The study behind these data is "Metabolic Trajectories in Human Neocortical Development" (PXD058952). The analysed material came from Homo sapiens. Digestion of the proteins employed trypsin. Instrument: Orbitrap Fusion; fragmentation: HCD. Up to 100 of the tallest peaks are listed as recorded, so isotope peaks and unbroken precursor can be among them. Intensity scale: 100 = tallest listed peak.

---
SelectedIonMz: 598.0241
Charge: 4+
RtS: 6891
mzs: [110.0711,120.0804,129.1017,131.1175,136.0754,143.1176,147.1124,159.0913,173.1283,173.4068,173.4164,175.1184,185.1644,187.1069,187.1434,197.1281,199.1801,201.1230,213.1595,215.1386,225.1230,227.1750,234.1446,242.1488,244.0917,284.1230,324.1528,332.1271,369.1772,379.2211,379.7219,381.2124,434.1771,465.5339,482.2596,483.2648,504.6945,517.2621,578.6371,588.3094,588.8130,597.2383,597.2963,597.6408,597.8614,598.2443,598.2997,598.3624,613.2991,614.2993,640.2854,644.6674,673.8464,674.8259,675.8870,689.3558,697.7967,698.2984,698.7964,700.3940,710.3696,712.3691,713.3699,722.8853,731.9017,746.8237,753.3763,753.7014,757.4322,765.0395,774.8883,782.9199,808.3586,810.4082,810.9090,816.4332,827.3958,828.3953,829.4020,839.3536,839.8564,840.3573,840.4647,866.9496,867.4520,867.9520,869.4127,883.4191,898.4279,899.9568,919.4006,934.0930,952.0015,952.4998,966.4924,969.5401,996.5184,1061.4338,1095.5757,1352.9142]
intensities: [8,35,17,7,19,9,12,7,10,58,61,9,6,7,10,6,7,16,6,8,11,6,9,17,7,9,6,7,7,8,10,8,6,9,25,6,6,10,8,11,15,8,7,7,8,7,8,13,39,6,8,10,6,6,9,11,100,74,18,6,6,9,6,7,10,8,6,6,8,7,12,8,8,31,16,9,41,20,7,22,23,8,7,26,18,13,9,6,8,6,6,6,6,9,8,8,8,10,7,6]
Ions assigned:
mz,ion
147.1124,y1 +K
234.1446,y2 +S
381.2124,y3 +F
482.2596,y4 +T
613.2991,y5 +M
712.3691,y6 +V
827.3958,y7 +D
898.4279,y8 +A
808.3586,b6
640.2854,b10²⁺
697.7967,b11²⁺ +D
465.5339,b11³⁺
839.3536,b14²⁺ +PAD
129.1017,y1-H2O
284.1230,internal-DPA
110.0711,imm(H)
120.0804,imm(F)
159.0913,imm(W)
483.2648,y4 iso1
614.2993,y5 iso1
698.2984,b11²⁺ iso1
698.7964,b11²⁺ iso2
713.3699,y6 iso1
828.3953,y7 iso1
829.4020,y7 iso2
839.8564,b14²⁺ iso1
840.3573,b14²⁺ iso2
Proposed sequence: FWAHEHWGLDDPADVMTFSK
Estimated probability: 99%
Formula: C111H149N27O31S; Calculated mass: 2388.0634 Da; Mass error: +1.6 ppm; Bonds covered: 11 of 19; Species: Homo sapiens